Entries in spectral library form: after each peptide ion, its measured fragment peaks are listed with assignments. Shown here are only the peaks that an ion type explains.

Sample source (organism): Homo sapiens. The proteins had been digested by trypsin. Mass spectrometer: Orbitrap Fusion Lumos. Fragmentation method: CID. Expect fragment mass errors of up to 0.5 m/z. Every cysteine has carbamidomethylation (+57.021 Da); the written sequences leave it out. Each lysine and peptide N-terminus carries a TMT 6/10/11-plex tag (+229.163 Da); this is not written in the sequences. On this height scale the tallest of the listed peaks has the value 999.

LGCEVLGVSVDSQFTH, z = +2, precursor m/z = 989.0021
[619.30,276] y5
[689.40,162] b4
[734.40,126] y6
[788.52,295] b5
[901.56,609] b6
[920.41,451] y8
[958.59,344] b7
[979.99,164] precursor-18(2+)
[1057.66,999] b8
[1076.56,287] y10
[1126.74,99] b9-18
[1144.72,183] b9
[1189.68,170] y11
[1225.78,163] b10-18
[1243.72,134] b10
[1288.71,81] y12
[1358.77,897] b11
[1445.77,131] b12
[1573.83,305] b13
[1720.89,448] b14
[1803.98,159] b15-18
[1821.99,591] b15
[1822.95,82] b15+i
Confidence: 99%

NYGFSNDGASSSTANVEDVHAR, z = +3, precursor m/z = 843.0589
[383.24,362] y3
[482.34,382] y4
[597.32,398] y5
[622.09,281] b10(2+)
[656.66,277] b11-18(2+)
[687.24,328] y13(2+)
[711.42,717] b4
[726.46,999] y6
[727.45,493] y6+i
[751.02,505] y15(2+)
[825.51,901] y7
[826.53,475] y7+i
[901.86,902] b16(2+)
[939.58,874] y8
[940.50,532] y8+i
[1010.55,577] y9
[1011.57,463] y9+i
[1027.56,378] b7
[1028.53,280] b7+i
[1111.63,411] y10
[1112.59,364] y10+i
[1155.60,536] b9
[1198.68,321] y11
Confidence: 99%